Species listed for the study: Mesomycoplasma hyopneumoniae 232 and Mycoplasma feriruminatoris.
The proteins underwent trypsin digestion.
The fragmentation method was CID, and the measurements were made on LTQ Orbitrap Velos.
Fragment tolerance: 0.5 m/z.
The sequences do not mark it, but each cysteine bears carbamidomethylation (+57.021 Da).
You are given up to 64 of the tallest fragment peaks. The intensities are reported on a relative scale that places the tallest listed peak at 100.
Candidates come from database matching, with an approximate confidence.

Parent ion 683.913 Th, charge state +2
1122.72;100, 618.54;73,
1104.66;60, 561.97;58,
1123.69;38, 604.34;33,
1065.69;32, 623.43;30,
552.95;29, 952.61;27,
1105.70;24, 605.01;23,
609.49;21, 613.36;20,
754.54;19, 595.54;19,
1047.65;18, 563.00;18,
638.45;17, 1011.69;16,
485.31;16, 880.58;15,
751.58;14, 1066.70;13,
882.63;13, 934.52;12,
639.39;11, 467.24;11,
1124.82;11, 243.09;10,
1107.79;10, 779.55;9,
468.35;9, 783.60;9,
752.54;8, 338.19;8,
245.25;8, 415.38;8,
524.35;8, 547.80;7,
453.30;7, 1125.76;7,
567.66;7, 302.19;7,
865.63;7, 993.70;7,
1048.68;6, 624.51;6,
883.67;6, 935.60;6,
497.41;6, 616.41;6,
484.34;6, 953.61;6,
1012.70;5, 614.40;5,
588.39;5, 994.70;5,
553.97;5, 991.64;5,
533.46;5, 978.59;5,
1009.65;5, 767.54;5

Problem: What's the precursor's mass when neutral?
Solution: Using (m/z − 1.00728) × 2, the mass is 1365.811 Da.

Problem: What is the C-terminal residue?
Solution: Leucine or isoleucine, written L/I.

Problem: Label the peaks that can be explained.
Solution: y2 +IL at 245.25; y3 +G at 302.19; y4 +L at 415.38; y7 +PEI at 754.54; y8 +K at 882.63; y9 +E at 1011.69; b2 +EL at 243.09; b4 +LE at 485.31; b5 +K at 613.36; b8 +PEI at 952.61; b9 +L at 1065.69; b10 +G at 1122.72; b10++ at 561.97; b11++ +I at 618.54; y8-NH3 at 865.63; y9-H2O at 993.70; y9-H2O++ at 497.41; y10-NH3 at 1107.79; b3-H2O at 338.19; b4-H2O at 467.24; b5-H2O at 595.54; b8-H2O at 934.52; b9-H2O at 1047.65; b10-H2O at 1104.66; b5 isotope at 614.40; y8 isotope at 883.67; b8 isotope at 953.61; y9 isotope at 1012.70; b9 isotope at 1066.70; b10 isotope at 1123.69

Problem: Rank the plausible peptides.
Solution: ELLEKPEILGIL (high, 99%)